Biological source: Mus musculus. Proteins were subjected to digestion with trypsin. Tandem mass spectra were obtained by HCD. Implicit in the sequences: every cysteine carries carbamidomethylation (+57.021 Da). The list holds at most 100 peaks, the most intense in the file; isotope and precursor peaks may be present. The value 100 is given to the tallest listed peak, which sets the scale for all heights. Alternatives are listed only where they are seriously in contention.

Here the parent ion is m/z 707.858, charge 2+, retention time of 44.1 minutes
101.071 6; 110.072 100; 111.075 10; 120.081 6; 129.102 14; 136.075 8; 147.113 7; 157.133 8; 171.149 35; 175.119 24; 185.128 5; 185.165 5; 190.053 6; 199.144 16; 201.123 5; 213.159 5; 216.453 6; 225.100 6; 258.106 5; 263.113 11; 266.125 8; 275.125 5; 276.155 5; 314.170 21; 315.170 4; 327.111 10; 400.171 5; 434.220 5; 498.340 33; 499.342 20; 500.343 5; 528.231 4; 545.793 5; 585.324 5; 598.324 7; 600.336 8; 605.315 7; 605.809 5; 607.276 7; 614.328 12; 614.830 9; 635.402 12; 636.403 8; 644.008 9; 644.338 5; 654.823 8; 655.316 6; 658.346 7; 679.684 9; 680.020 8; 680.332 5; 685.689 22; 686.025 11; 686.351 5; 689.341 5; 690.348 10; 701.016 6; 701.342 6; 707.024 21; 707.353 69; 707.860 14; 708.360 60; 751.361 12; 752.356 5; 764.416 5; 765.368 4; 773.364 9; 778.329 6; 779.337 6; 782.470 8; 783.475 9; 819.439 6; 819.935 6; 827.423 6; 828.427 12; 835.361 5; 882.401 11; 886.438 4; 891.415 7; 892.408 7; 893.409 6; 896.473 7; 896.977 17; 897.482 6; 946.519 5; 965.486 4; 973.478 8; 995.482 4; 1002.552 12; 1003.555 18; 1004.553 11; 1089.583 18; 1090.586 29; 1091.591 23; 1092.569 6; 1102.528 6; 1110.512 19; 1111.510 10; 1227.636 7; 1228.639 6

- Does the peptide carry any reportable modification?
  No.

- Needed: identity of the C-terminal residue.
  Arginine (R)

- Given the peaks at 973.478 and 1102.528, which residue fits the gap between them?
  Observed 129.050, residue mass 129.043, matched to glutamate (E).

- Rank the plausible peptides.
  ALQESIDAFHQR
Match probability: 0.99

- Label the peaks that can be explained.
  110.072 is immonium H; 175.119 is y1; 707.860 is precursor++; 111.075 is immonium H isotope; 773.364 is y6; 973.478 is y8; 157.133 is a2; 607.276 is y10-NH3++; 658.346 is y5; 101.071 is immonium Q; 120.081 is immonium F; 1102.528 is y9; 185.128 is b2; 886.438 is y7